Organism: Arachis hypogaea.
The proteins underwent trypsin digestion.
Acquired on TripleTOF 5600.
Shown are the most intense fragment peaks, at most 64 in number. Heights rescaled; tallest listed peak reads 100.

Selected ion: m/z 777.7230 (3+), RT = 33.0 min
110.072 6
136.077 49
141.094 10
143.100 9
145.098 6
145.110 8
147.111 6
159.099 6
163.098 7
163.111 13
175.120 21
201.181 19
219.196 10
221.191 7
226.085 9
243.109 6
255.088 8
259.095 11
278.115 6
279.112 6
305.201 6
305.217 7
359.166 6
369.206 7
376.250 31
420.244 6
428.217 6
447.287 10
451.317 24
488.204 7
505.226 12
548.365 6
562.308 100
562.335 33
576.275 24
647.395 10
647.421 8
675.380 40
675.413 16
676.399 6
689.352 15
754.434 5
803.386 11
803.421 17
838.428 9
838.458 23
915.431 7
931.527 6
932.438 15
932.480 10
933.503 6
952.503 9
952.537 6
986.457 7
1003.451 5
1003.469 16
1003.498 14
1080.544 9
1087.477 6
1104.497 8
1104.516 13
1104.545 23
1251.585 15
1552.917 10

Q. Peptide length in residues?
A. Peptide length = 18 residues.

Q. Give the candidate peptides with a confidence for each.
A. [iTRAQ8plex]-AADIYNQFTAENLANSER, 99%

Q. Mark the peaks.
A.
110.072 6 unassigned
136.077 49 Y immonium
141.094 10 unassigned
143.100 9 unassigned
145.098 6 unassigned
145.110 8 unassigned
147.111 6 unassigned
159.099 6 unassigned
163.098 7 unassigned
163.111 13 unassigned
175.120 21 y1
201.181 19 unassigned
219.196 10 unassigned
221.191 7 unassigned
226.085 9 unassigned
243.109 6 internal NQ
255.088 8 unassigned
259.095 11 unassigned
278.115 6 unassigned
279.112 6 unassigned
305.201 6 unassigned
305.217 7 unassigned
359.166 6 unassigned
369.206 7 unassigned
376.250 31 b1
420.244 6 unassigned
428.217 6 unassigned
447.287 10 b2
451.317 24 unassigned
488.204 7 y4-NH3
505.226 12 y4
548.365 6 unassigned
562.308 100 b3
562.335 33 unassigned
576.275 24 y5
647.395 10 a4
647.421 8 unassigned
675.380 40 b4
675.413 16 unassigned
676.399 6 unassigned
689.352 15 y6
754.434 5 unassigned
803.386 11 y7
803.421 17 unassigned
838.428 9 unassigned
838.458 23 b5
915.431 7 y8-NH3
931.527 6 unassigned
932.438 15 y8
932.480 10 unassigned
933.503 6 unassigned
952.503 9 b6
952.537 6 unassigned
986.457 7 y9-NH3
1003.451 5 unassigned
1003.469 16 y9
1003.498 14 unassigned
1080.544 9 b7
1087.477 6 y10-NH3
1104.497 8 unassigned
1104.516 13 y10
1104.545 23 unassigned
1251.585 15 y11
1552.917 10 unassigned

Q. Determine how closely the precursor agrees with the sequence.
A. Against the calculated m/z of 777.7221, the error is +1.1 ppm.

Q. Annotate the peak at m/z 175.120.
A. At m/z 175.120: y1, corresponding to the last residue (R), charge 1+.